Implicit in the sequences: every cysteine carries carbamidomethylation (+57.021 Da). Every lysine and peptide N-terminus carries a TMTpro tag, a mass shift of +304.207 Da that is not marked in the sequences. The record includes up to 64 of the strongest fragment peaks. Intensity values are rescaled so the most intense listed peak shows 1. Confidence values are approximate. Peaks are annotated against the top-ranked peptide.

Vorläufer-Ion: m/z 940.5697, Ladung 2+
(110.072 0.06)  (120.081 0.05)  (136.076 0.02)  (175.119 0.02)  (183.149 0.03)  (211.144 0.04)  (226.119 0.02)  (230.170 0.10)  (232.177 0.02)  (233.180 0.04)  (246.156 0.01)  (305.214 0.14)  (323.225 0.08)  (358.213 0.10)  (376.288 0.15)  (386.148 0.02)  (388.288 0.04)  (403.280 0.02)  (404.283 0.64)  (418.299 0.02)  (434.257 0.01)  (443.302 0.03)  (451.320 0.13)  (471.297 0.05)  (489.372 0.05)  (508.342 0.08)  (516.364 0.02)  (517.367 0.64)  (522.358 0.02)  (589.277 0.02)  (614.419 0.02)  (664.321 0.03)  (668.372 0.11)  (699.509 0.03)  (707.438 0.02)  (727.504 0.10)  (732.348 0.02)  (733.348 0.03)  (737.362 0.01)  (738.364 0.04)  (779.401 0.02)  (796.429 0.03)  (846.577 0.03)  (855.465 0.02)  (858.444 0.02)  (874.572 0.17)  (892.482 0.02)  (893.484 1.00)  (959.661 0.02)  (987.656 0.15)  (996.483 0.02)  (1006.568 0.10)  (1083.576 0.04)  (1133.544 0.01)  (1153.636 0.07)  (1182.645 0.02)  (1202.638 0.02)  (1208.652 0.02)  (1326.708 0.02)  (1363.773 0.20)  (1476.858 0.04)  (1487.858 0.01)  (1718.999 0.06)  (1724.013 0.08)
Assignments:
120.081 immonium F
183.149 internal IP-CO
211.144 internal IP
226.119 internal PQ
305.214 tag ion
358.213 internal PIF
376.288 a1+
386.148 internal PQC
404.283 b1+
451.320 y1+
471.297 internal IPIF
489.372 a2+
508.342 y2+
517.367 b2+
614.419 b3+
668.372 y3+
699.509 a4+
727.504 b4+
779.401 y4-NH3+
796.429 y4+
846.577 a5+
874.572 b5+
893.484 y5+
959.661 a6+
987.656 b6+
1006.568 y6+
1153.636 y7+
1363.773 y9+
1476.858 y10+
Candidate: VIPIFIPQCGK
Posterior probability: 0.99
Mods: only the fixed ones
Organism: Python bivittatus
Neutral mass: 1879.125 Da
Order not fixed by the main ion series: none

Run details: Origin (species): Python bivittatus. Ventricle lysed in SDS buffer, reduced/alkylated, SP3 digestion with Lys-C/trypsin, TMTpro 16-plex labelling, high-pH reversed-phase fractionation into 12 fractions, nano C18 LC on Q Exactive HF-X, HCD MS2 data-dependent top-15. Sample details: material: heart ventricle tissue; mixed: pooled feeding timepoints (TMT multiplex). Proteins were cut into peptides with trypsin. Spectrometer: Q Exactive HF-X. Note that fragments of known charge are reported as if singly charged.